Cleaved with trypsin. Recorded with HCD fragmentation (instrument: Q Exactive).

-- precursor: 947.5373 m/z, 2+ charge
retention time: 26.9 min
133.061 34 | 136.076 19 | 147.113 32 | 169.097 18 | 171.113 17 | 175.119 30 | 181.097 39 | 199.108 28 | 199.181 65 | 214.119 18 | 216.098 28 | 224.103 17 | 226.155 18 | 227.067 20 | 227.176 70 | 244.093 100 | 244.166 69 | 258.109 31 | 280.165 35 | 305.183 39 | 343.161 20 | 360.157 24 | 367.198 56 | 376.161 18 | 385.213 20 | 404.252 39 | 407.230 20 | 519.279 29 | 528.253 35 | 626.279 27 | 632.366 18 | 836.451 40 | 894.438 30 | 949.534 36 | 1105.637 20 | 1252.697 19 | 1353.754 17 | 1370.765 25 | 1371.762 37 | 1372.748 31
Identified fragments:
b2	227.18
a2	199.18
y8	836.45
y3	305.18
y4	404.25
y9	949.53
y1	147.11
y5	519.28
y11	1105.64
y12	1252.70
y6	632.37
y13	1353.75
Peptide: LLVNTTFGVLGFIDVGTK
Estimated probability: 99%
Molecular formula: C89H144N20O25; Monoisotopic mass: 1893.0612 Da; Precursor error: -0.6 ppm; Bond coverage: 11 of 17; Neutral mass: 1893.060 Da